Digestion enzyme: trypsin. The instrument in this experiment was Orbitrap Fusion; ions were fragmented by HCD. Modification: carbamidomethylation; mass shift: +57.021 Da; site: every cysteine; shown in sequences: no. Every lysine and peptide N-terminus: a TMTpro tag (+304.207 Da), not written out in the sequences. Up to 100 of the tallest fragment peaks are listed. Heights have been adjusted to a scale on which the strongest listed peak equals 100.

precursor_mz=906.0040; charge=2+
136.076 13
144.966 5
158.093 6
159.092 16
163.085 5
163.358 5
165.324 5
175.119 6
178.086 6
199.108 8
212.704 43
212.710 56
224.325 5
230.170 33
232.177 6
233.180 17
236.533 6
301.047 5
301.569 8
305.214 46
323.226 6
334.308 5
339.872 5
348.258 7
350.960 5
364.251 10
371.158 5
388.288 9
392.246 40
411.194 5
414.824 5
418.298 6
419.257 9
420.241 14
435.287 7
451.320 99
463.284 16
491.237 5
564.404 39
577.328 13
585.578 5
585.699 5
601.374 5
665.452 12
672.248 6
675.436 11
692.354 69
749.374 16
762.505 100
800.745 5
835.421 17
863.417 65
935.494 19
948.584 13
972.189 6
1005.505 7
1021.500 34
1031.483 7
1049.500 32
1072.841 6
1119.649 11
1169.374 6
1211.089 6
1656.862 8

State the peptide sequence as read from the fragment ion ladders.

A neutral mass of 1809.993 Da follows from the precursor at m/z 906.0040 with charge 2+.

Take water plus a proton (19.018) as the start and read the y series from the C-terminus:
y1 451.320: +432.302 = K(+304.21)
y2 564.404: +113.084 = L/I
y3 665.452: +101.048 = T
y4 762.505: +97.053 = P
y5 948.584: +186.079 = W
y7 1119.649: +171.065 = a gap that may be G + N (this step gives no order)
Interval from the last y ion to the full peptide (MH+): 691.35 = an unresolved gap

b ladder, read from the N-terminal end, beginning with a proton (1.007):
b1 392.246: +391.239 = S with the terminal +304.21
b2 463.284: +71.038 = A
b3 577.328: +114.044 = N
b4 692.354: +115.026 = D
b5 749.374: +57.020 = G
b6 863.417: +114.043 = N
b7 1049.500: +186.083 = W

matched_peptide = SANDGNWPTLK; calculated_mass = 1809.987 Da. Caveat: nothing in these steps tells L from I.

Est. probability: 99%
Explained peaks:
y4: 762.505
y1: 451.320
b4: 692.354
b6: 863.417
tag ion: 305.214
b1: 392.246
y2: 564.404
a7: 1021.500
b7: 1049.500
a6: 835.421
b2: 463.284
b5: 749.374
imm. W: 159.092
y5: 948.584
b3: 577.328
y3: 665.452
y7: 1119.649
a1: 364.251
internal PT: 199.108
a2: 435.287
b7-H2O: 1031.483